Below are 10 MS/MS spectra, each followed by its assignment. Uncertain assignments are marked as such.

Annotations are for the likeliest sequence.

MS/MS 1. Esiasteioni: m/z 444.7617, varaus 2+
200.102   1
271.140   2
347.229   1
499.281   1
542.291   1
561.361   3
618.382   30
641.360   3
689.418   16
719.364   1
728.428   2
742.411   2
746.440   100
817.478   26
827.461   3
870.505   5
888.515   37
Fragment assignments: b3 = 200.10, b4 = 271.14, y3 = 347.23, b6 = 542.29, y4 = 561.36, y5 = 618.38, b7 = 641.36, y6 = 689.42, y7-H2O = 728.43, b8 = 742.41, y7 = 746.44, y8 = 817.48, p = 888.52
Peptide candidates:
1) AAGAGK[+86.0368]VTK (prob. 90%)
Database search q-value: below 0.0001
From protein: Elongation factor 1-alpha 1 (Eef1a1, P10126)

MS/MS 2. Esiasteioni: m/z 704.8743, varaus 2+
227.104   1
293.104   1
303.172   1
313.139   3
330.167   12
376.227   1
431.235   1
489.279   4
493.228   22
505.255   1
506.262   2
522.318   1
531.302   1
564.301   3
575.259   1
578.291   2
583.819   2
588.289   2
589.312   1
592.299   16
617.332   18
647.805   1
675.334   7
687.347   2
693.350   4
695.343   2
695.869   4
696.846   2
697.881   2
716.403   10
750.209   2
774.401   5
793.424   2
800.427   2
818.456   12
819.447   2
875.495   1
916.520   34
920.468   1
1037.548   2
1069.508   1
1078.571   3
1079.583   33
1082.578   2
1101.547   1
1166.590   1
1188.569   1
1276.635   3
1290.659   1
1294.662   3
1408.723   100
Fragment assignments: b2-NH3 = 313.14, b2 = 330.17, y4 = 489.28, b3 = 493.23, a4 = 564.30, b4 = 592.30, y5 = 617.33, b5-H2O = 675.33, b5 = 693.35, p-H2O^2+ = 695.87, y6 = 716.40, b6-H2O = 774.40, y7-NH3 = 800.43, y8 = 916.52, b7 = 920.47, y9 = 1079.58
Peptide candidates:
1) DK[+86.0368]YVTVQNTVR (prob. 90%)
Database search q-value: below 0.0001

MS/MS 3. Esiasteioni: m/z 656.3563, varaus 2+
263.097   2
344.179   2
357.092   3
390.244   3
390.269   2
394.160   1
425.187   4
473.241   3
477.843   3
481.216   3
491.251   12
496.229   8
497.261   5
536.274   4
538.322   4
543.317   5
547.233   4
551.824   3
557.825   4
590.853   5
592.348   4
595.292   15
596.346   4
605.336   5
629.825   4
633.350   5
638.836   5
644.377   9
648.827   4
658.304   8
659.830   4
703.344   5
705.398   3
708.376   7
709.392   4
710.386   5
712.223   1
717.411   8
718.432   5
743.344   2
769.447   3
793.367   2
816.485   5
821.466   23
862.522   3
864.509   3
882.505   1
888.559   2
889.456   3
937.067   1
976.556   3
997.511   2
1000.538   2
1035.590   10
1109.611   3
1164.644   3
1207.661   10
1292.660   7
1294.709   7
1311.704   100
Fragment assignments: y3 = 425.19, b3-H2O = 473.24, b3 = 491.25, y4 = 496.23, y5 = 595.29, y6-CH4SO = 644.38, y6 = 708.38, b5 = 717.41, b6 = 816.49, y7 = 821.47, b8-H2O = 1000.54, y8 = 1035.59, y9 = 1164.64, p = 1311.70
Peptide candidates:
1) FEK[+86.0368]LIVAMM[+15.9949]K (prob. 45%)
2) FEK[+86.0368]LIVAM[+15.9949]MK (prob. 45%)
From protein: Annexin A5 (Anxa5, P48036)

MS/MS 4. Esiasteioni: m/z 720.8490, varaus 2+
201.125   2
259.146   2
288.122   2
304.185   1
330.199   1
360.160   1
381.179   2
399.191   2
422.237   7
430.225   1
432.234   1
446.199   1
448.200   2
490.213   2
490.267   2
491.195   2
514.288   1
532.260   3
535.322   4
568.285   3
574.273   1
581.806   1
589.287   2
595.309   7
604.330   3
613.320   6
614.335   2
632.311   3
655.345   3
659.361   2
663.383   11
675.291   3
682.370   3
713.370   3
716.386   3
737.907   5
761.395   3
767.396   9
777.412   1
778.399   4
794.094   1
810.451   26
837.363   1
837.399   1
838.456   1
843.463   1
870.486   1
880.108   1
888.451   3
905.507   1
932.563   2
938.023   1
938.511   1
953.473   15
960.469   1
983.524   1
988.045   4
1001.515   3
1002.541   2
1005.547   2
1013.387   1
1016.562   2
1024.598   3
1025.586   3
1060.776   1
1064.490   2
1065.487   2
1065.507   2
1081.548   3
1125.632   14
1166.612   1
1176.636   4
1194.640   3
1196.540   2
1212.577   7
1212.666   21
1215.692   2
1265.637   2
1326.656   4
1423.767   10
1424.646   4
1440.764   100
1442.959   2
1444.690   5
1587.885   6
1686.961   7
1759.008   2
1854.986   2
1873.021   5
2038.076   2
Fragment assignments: a2 = 201.13, b3 = 360.16, y7-H2O^2+ = 532.26, y4 = 604.33, y5 = 767.40, b6 = 837.36, y6 = 953.47, y8 = 1212.58
Peptide candidates:
1) DLMQWYKDQK[+86.0368] (prob. 25%)
2) DLMQWYK[+86.0368]DQK (prob. 15%)

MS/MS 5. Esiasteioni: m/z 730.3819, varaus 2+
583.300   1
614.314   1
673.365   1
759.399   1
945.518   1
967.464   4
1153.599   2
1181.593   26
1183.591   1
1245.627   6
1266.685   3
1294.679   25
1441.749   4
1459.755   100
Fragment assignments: y9-H2O^2+ = 614.31, y5 = 759.40, b8 = 967.46, a9 = 1153.60, b9 = 1181.59, y9 = 1245.63, a10 = 1266.69, b10 = 1294.68, p = 1459.76
Peptide candidates:
1) TLYHSVHEK[+86.0368]IF (prob. 90%)
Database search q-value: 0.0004
From protein: Persulfide dioxygenase ETHE1, mitochondrial (Ethe1, Q9DCM0)
Cleavage: one end was not made by the enzyme

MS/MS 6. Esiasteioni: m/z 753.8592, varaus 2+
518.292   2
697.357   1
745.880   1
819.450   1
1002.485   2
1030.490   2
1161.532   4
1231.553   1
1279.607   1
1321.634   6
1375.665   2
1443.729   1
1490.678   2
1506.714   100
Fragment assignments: b7 = 1002.49, y8 = 1030.49, y9 = 1161.53, b9 = 1231.55, y10 = 1375.67
Peptide candidates:
1) MK[+86.0368]MFQLHNDEK (prob. 40%)

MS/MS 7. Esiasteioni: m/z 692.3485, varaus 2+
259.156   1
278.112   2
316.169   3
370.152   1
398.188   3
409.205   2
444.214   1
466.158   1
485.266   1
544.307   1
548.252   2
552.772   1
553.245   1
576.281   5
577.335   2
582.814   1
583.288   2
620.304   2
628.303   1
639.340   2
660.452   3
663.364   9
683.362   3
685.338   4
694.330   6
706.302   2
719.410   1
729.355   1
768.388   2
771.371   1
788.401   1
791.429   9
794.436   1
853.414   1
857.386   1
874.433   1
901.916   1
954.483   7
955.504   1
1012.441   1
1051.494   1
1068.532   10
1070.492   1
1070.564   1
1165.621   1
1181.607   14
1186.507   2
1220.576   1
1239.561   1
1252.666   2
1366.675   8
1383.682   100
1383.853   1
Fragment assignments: b3 = 316.17, b10^2+ = 576.28, y5 = 663.36, y6 = 791.43, y7 = 954.48, y8-NH3 = 1051.49, y8 = 1068.53, y9 = 1181.61, y10 = 1252.67
Peptide candidates:
1) MALNYQSKSQK[+86.0368] (prob. 55%)
2) MALNYQSK[+86.0368]SQK (prob. 35%)

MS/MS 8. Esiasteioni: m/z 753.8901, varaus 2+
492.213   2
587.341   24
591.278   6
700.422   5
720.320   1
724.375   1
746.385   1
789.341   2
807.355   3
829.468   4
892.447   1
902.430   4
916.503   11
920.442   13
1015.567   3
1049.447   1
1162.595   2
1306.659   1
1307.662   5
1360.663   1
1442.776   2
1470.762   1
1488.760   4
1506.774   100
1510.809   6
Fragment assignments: b5 = 492.21, y4 = 587.34, b6 = 591.28, y5 = 700.42, b8-H2O = 789.34, b8 = 807.36, y6 = 829.47, a9 = 892.45, b9-H2O = 902.43, y7 = 916.50, b9 = 920.44, y8 = 1015.57, y9 = 1162.60, y11 = 1306.66, b12 = 1360.66, p = 1506.77
Peptide candidates:
1) SLGSM[+15.9949]VSEIPEK[+86.0368]K (prob. 90%)
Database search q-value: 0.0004
Cleavage: one end was not made by the enzyme

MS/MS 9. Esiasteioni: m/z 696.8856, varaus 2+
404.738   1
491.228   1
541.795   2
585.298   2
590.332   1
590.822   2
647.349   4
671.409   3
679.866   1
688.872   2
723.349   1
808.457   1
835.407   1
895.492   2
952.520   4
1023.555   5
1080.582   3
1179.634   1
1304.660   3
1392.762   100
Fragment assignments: y6^2+ = 404.74, b7 = 585.30, y11^2+ = 590.33, y12^2+ = 647.35, y5 = 671.41, y6 = 808.46, y7 = 895.49, y8 = 952.52, y9 = 1023.56, y10 = 1080.58, y11 = 1179.63, p = 1392.76
Peptide candidates:
1) VNVGAGSHPNK[+86.0368]VK (prob. 70%)
2) VNVGAGSHPNKVK[+86.0368] (prob. 10%)
From protein: Filamin-A (Flna, Q8BTM8)

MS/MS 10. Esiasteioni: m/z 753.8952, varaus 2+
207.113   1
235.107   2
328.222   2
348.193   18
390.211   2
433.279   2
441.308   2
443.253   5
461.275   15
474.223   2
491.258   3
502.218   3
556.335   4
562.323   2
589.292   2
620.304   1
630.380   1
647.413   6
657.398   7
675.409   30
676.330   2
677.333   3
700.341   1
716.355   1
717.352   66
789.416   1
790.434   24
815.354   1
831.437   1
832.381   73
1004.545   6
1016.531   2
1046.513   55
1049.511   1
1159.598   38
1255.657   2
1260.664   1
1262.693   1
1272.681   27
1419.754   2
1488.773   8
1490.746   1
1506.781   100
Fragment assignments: a2 = 207.11, b2 = 235.11, int. LK[+86.0368] = 328.22, b3 = 348.19, y3 = 390.21, a4 = 433.28, int. LLK[+86.0368] = 441.31, int. LK[+86.0368]D = 443.25, b4 = 461.28, y4 = 491.26, int. LLK[+86.0368]D = 556.34, y5 = 620.30, a5 = 647.41, b5-H2O = 657.40, b5 = 675.41, y6 = 717.35, b6 = 790.43, y7-NH3 = 815.35, y7 = 832.38, b8 = 1016.53, y8 = 1046.51, y9 = 1159.60, y10-NH3 = 1255.66, y10 = 1272.68, y11 = 1419.75, p = 1506.78
Peptide candidates:
1) SFLLK[+86.0368]DPETSQR (prob. 90%)
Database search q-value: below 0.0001
From protein: Serine hydroxymethyltransferase, mitochondrial (Shmt2, Q9CZN7)

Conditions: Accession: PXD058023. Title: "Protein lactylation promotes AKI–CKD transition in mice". Source organism: Mus musculus. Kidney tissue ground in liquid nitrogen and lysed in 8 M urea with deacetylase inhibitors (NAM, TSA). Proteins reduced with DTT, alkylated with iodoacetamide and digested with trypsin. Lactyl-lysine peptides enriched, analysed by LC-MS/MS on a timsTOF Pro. Digestion was done with trypsin. Run on timsTOF Pro. Multiply charged fragments may be listed at their singly charged m/z, since the data were charge-deconvoluted.